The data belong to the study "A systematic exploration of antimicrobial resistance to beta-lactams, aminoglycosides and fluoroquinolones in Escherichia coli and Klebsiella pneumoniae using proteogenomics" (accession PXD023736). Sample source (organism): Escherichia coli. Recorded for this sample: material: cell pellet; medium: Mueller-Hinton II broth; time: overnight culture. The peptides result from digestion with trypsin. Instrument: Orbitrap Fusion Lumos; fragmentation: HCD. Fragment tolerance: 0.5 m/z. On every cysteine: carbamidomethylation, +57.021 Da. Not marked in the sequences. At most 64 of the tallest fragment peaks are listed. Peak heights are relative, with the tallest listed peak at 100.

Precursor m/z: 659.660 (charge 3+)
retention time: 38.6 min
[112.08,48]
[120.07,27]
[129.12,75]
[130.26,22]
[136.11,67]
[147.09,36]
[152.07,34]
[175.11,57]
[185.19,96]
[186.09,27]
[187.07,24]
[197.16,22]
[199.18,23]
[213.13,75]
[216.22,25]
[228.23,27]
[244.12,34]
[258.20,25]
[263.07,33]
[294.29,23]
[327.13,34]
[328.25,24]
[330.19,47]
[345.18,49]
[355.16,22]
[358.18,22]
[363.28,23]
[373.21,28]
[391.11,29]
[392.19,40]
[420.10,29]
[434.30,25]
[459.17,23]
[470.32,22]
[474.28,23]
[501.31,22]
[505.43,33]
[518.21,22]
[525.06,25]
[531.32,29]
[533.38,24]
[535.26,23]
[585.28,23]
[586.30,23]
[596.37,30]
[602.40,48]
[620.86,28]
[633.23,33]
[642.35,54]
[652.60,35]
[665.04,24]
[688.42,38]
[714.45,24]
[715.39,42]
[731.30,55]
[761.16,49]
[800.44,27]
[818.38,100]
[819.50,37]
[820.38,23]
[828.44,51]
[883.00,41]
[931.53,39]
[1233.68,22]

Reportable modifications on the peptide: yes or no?
Yes. Modification list: oxidation on M5.

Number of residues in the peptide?
A total of 18 residues.

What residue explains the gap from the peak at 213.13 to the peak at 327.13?
Delta = 114.00; match: asparagine (N) (residue mass 114.04).

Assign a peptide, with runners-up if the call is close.
VLNEM(ox)AADDALSEAVREK [confident]

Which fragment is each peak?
[(147.09, "y1+"), (531.32, "y4+"), (602.40, "y5+"), (731.30, "y6+"), (818.38, "y7+"), (931.53, "y8+"), (652.60, "y12++"), (459.17, "y13+++"), (761.16, "y14++"), (883.00, "y16++"), (213.13, "b2+"), (327.13, "b3+"), (129.12, "y1-H2O+"), (258.20, "y2-H2O+"), (800.44, "y7-H2O+"), (586.30, "b5-NH3+"), (185.19, "a2+"), (373.21, "y10+++ or b7++"), (585.28, "b5-H2O+ or y5-NH3+"), (819.50, "y7+ 13C")]

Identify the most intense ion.
The peak at m/z 818.38 is y7+: the last 7 residues (SEAVREK), charge 1+.

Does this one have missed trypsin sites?
The chain stayed uncut after R16, which makes 1.

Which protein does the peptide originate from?
UPF0253 protein YaeP (yaeP, P0A8K6), residues 33 to 50.

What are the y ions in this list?
y1, y4, y5, y6, y7, y8, y12, y13, y14 and y16.